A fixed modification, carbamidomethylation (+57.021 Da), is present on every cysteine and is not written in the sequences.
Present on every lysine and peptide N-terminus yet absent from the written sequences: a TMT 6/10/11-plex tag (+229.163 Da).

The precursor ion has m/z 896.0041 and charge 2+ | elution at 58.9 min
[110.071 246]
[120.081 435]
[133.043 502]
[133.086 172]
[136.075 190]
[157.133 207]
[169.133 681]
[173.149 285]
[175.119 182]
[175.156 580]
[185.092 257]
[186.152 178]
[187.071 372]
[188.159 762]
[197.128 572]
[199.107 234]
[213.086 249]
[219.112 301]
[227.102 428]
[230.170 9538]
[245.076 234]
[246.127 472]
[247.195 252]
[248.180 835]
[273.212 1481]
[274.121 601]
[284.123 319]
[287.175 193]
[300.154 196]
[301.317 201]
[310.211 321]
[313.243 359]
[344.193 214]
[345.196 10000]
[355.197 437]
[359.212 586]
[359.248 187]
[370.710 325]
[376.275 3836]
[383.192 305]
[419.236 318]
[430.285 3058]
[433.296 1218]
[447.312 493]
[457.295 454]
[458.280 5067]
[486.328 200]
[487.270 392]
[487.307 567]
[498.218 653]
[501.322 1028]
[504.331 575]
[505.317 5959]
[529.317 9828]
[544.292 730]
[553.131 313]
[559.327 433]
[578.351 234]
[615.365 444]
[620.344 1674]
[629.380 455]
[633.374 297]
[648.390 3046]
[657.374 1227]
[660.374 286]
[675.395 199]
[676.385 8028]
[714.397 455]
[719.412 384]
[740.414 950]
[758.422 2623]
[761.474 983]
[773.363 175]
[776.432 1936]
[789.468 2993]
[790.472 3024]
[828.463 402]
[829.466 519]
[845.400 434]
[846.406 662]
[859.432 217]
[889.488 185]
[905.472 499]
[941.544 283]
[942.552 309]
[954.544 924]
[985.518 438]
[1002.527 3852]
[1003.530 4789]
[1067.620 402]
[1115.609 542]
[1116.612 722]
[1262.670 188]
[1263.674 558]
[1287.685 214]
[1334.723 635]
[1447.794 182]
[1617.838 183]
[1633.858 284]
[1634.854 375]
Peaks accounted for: [(376.275, "y1 +K"), (505.317, "y2 +E"), (620.344, "y3 +D"), (719.412, "y4 +V"), (776.432, "y5 +G"), (905.472, "y6 +E"), (1002.527, "y7 +P"), (1115.609, "y8 +L"), (1262.670, "y9 +F"), (345.196, "b1 +D"), (458.280, "b2 +I"), (529.317, "b3 +A"), (676.385, "b4 +F"), (789.468, "b5 +L"), (359.248, "y1-NH3"), (487.307, "y2-H2O"), (758.422, "y5-H2O"), (430.285, "a2"), (501.322, "a3"), (648.390, "a4"), (761.474, "a5"), (187.071, "int(EG)"), (199.107, "int(PE-CO)"), (219.112, "int(AF)"), (227.102, "int(PE)"), (245.076, "int(DE)"), (284.123, "int(PEG)"), (383.192, "int(PEGV)"), (498.218, "int(PEGVD)"), (120.081, "imm. F"), (230.170, "cleaved tag"), (790.472, "b5 isotope"), (1003.530, "y7 isotope"), (1116.612, "y8 isotope")]
Proposed peptide: DIAFLPEGVDEK (99%)
PTMs: only the fixed ones
Matched intensity: 75%

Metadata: Enzyme: trypsin.